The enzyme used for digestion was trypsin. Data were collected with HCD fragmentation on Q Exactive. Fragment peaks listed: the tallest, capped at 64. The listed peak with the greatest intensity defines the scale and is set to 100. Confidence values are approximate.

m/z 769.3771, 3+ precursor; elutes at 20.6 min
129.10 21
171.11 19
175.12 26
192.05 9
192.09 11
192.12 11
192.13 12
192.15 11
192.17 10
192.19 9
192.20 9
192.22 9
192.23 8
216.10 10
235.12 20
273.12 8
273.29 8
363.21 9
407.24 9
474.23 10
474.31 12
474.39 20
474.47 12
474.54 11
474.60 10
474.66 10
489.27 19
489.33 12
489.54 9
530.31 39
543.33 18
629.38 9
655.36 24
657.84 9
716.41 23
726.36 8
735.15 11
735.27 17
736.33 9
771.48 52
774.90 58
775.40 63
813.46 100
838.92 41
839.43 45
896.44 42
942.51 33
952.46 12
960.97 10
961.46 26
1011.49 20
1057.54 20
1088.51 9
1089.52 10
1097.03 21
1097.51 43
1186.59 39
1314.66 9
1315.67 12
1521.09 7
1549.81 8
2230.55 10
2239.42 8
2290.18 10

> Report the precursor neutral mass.
Take the m/z, subtract 1.00728, multiply what remains by 3, and you get 2305.109 Da.

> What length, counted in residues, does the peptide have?
Number of residues: 22.

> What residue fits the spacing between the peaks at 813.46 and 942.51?
They sit 129.05 apart, and that matches glutamate (E) (residue mass 129.04).

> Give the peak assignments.
y1 at 175.12, y5 at 530.31, y6 at 629.38, y7 at 716.41, y8 at 813.46, y8++ at 407.24, y9 at 942.51, y10 at 1057.54, y11 at 1186.59, y12 at 1314.66, y12++ at 657.84, y13++ at 726.36, y14++ at 774.90, y16++ at 838.92, y17++ at 896.44, y18++ at 960.97, y19++ at 1011.49, y21++ at 1097.03, b2 at 171.11, y18-NH3++ at 952.46, y21-NH3++ at 1088.51, int NT at 216.10, int PH at 235.12, int PHK at 363.21, int PHKEDE at 736.33, y14++ 13C at 775.40, y16++ 13C at 839.43, y12 13C at 1315.67

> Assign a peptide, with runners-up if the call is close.
IGNTEDGAPHKEDEPSVGQVAR
How sure: 0.99
Other contenders: -

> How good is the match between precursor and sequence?
Compared with the calculated m/z (769.3718), the error amounts to +6.9 ppm.

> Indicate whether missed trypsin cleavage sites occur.
Count: 1. Location: after K11.

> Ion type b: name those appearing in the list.
b2.